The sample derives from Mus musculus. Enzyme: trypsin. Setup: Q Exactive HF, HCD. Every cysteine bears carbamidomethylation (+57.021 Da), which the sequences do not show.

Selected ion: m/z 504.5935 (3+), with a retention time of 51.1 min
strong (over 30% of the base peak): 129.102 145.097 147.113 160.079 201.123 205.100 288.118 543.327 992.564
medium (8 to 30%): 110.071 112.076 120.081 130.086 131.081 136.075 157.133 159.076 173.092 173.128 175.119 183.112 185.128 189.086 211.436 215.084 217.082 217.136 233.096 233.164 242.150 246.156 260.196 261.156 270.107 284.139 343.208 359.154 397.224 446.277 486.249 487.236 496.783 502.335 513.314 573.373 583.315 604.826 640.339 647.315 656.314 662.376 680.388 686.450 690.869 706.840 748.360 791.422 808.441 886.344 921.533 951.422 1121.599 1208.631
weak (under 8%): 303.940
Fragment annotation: [(110.071, "H immonium"), (129.102, "y1-H2O"), (130.086, "y1-NH3"), (147.113, "y1"), (205.100, "a2"), (215.084, "b2-H2O"), (233.096, "b2"), (260.196, "y2"), (270.107, "ASE-H2O internal"), (288.118, "ASE internal"), (359.154, "ASEA internal"), (397.224, "PWL internal"), (446.277, "y3"), (496.783, "y8^2"), (543.327, "y4"), (604.826, "y10^2"), (640.339, "y11^2"), (680.388, "y5"), (690.869, "y12^2"), (791.422, "y6-NH3"), (808.441, "y6"), (921.533, "y7"), (951.422, "b9-H2O"), (992.564, "y8"), (1121.599, "y9"), (1208.631, "y10")]
Interpretation: MTASEALQHPWLK, 99%
Modifications: none | Chemical formula: C68H106N18O19S | Mass error: -1.0 ppm | Bonds covered: 12 of 12 | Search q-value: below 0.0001 | Species: Mus musculus | Order not shown by the fragments: none